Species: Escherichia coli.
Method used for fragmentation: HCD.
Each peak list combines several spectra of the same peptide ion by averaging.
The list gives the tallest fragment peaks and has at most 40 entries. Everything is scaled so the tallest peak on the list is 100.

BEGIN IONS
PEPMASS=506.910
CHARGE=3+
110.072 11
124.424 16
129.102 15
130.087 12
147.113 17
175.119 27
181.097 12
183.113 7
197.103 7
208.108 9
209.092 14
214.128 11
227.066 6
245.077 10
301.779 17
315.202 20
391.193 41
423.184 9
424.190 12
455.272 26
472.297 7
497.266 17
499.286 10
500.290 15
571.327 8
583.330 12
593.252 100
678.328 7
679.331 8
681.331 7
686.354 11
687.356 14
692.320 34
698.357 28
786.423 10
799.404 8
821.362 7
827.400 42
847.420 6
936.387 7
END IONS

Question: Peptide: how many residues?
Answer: Peptide length = 13 residues.

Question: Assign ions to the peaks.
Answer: 175.119 [y1 +R], 391.193 [y3 +SE], 593.252 [y5 +SD], 692.320 [y6 +V], 821.362 [y7 +E], 936.387 [y8 +D], 214.128 [b2 +GR], 455.272 [b4 +LQ], 583.330 [b5 +Q], 698.357 [b6 +D], 827.400 [b7 +E], 197.103 [b2-NH3], 681.331 [b6-NH3], 799.404 [a7], 227.066 [DE-H2O internal], 245.077 [DE internal]

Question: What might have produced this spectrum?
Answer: GRLQQDEVSDSER
Assignment confidence: 99%

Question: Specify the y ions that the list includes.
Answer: y1, y3, y5, y6, y7 and y8.

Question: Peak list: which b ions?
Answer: b2, b4, b5, b6 and b7.

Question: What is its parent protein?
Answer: Protein nucleotidyltransferase SelO (selO, P77649), residues 398 to 410.